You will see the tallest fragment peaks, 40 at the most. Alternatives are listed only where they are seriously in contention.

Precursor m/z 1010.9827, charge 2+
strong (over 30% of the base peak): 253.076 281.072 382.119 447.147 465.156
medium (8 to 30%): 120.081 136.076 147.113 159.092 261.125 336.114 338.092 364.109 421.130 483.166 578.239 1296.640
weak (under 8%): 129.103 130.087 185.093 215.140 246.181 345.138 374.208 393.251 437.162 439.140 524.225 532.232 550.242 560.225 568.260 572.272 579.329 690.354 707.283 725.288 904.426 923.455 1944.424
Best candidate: C(pyrocam)HTTIEPYLSEQWFVK
Estimated confidence: 0.75
Peak annotations: 120.081 (imm(F)); 129.103 (y1-H2O); 130.087 (y1-NH3); 136.076 (imm(Y)); 147.113 (y1); 159.092 (imm(W)); 215.140 (int(TI)); 246.181 (y2); 253.076 (a2); 261.125 (int(PY)); 281.072 (b2); 364.109 (b3-H2O); 374.208 (int(PYL)); 382.119 (b3); 393.251 (y3); 465.156 (b4-H2O); 483.166 (b4); 578.239 (b5-H2O); 579.329 (y4); 690.354 (y5-NH3); 707.283 (b6-H2O); 725.288 (b6); 923.455 (y7)

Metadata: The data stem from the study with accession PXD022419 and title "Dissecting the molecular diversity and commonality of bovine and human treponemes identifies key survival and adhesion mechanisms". Recorded for this sample: material: cell pellet. The digestion used trypsin. Spectrometer: Q Exactive.